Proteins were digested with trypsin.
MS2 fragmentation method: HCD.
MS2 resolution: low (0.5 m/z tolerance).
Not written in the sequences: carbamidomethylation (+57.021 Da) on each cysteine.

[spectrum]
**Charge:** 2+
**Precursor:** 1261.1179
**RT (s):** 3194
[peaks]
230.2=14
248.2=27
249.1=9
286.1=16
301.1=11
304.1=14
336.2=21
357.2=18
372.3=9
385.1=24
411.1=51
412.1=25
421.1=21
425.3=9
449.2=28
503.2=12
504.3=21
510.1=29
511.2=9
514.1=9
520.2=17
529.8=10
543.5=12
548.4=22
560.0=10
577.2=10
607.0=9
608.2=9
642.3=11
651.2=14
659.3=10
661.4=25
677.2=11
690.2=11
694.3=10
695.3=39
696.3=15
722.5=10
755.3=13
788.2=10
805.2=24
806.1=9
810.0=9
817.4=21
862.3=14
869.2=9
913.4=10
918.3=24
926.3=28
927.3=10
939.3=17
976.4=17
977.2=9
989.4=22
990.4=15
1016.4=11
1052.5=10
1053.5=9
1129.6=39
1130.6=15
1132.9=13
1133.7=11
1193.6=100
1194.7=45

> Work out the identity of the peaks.
411.1 y(3) | 695.3 y(6) | 510.1 y(4) | 248.2 y(2) | 989.4 b(9) | 939.3 y(8) | 696.3 y(6) isotope | 990.4 b(9) isotope | 230.2 a(3) or y(2)-H2O | 677.2 y(6)-H2O | 1052.5 y(9) | 511.2 y(4) isotope

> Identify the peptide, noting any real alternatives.
SGLPTDRFDSFVFIEDGQVYTK
Est. probability: 0.99

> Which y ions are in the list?
y2, y3, y4, y6, y8 and y9.